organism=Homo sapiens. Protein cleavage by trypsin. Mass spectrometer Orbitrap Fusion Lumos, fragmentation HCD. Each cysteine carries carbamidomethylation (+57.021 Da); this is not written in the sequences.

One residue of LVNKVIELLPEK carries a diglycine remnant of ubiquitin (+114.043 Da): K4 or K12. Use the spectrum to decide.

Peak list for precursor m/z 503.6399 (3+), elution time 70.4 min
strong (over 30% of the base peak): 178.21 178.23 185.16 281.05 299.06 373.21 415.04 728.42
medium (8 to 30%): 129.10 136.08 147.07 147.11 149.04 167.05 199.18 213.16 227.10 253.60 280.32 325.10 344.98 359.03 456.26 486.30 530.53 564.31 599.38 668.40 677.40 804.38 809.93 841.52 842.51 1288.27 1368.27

The modified site is K4, giving LVNK[GG]VIELLPEK. Agreement with y3+ at 373.21, y6+ at 728.42 and y7+ at 841.52 is found for K4 but not for K12.

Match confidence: confident
Peak identities: y1-H2O+ (129.10); y1+ (147.11); a2+ (185.16); b2+ (213.16); y3+ (373.21); int(VNK[GG]) (456.26); y4+ (486.30); y5+ (599.38); b5+ (668.40); y6+ (728.42); y7+ (841.52)